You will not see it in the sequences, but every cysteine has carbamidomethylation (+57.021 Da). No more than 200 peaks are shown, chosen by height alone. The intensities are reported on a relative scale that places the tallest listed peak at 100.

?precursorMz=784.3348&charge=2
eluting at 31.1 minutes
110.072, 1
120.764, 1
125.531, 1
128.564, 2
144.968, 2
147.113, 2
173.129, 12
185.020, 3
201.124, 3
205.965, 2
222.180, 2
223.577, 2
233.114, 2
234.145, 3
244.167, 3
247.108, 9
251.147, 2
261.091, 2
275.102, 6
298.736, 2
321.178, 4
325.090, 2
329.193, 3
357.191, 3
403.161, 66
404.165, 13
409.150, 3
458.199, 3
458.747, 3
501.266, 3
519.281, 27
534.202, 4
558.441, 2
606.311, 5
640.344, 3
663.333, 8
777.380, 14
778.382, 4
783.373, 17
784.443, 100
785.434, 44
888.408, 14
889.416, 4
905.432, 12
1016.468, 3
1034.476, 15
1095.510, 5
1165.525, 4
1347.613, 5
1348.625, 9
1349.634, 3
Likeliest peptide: [-17.0265]-QYQMEQNGSPTSSK
Confidence: probable
Mods: cyclisation to pyroglutamate on the N-terminus; Molecular formula: C64H98N18O26S; Monoisotopic mass: 1566.6620 Da; Precursor mass error: -4.5 ppm; Explained intensity: 48%; Bonds covered: 11 of 13; Measured neutral mass: 1566.655 Da
Annotated peaks: 147.113 (y1), 234.145 (y2), 321.178 (y3), 519.281 (y5), 606.311 (y6), 663.333 (y7), 777.380 (y8), 905.432 (y9), 1034.476 (y10), 1165.525 (y11), 275.102 (b2), 403.161 (b3), 534.202 (b4), 501.266 (y5-H2O), 888.408 (y9-NH3), 1016.468 (y10-H2O), 247.108 (a2), 261.091 (internal ME), 404.165 (b3 M+1), 778.382 (y8 M+1), 889.416 (y9-NH3 M+1)

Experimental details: Species sampled: Homo sapiens. The spectra were recorded with HCD fragmentation.